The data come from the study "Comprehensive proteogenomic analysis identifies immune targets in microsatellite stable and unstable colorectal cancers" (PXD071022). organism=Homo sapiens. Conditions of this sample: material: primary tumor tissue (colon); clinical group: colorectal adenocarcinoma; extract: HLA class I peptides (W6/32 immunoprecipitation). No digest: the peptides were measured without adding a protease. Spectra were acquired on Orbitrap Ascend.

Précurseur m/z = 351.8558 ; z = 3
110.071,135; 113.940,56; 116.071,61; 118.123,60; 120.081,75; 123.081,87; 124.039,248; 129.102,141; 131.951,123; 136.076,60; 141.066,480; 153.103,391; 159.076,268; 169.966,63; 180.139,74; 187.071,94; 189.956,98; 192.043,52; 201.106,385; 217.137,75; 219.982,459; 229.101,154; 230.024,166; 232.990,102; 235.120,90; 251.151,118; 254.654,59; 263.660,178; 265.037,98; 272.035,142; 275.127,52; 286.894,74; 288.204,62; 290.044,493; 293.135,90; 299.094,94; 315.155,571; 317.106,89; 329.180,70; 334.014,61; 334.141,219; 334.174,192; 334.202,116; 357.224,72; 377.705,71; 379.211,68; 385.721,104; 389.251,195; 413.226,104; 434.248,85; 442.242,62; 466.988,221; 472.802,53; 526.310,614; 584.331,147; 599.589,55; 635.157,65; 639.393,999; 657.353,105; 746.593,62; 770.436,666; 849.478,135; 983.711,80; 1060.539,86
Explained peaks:
- y2, 288.204
- y3, 389.251
- y4, 526.310
- y4^2+, 263.660
- y5, 639.393
- y6, 770.436
- y6^2+, 385.721
- y7^2+, 434.248
- b2, 187.071
- y4-H2O^2+, 254.654
- y7-H2O, 849.478
- a2, 159.076
- imm H, 110.071
Top candidate: GEPMLHTRL, probability 99%
PTMs: none
Formula: C45H76N14O13S
Theoretical neutral mass: 1052.5437 Da
Matched intensity: 33%
Cleavages seen: 6 of 8
Precursor neutral mass: 1052.546 Da
Stretches of unproven order: G1-E2, R8-L9